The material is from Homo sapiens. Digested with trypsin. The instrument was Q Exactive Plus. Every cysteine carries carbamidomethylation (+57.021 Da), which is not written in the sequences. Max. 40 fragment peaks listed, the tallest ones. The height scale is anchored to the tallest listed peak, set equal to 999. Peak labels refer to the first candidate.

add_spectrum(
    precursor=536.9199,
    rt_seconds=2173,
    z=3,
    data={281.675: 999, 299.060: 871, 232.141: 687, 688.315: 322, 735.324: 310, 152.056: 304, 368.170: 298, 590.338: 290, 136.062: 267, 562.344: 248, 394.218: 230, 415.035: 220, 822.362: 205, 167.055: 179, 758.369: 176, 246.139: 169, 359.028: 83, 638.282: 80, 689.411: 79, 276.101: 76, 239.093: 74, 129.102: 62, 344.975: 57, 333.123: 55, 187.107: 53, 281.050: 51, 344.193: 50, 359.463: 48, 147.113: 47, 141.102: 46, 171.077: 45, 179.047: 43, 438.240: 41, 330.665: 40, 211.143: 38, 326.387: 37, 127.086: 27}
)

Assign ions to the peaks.
  147.113 y1
  638.282 y5
  735.324 y6
  368.170 y6++
  822.362 y7
  688.315 b6
  129.102 y1-H2O
  344.193 y3-CH4SO
  758.369 y7-CH4SO
  394.218 b4-H3PO4
  246.139 b5-H3PO4++
  590.338 b6-H3PO4
  689.411 b7-H3PO4

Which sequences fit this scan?
  RAPS[+79.9663]PVVSPTEM[+15.9949]NK (almost certain)

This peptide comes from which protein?
SH3 and multiple ankyrin repeat domains protein 2 (SHANK2, Q9UPX8), residues 1706 to 1719.

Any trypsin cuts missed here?
1: after R1.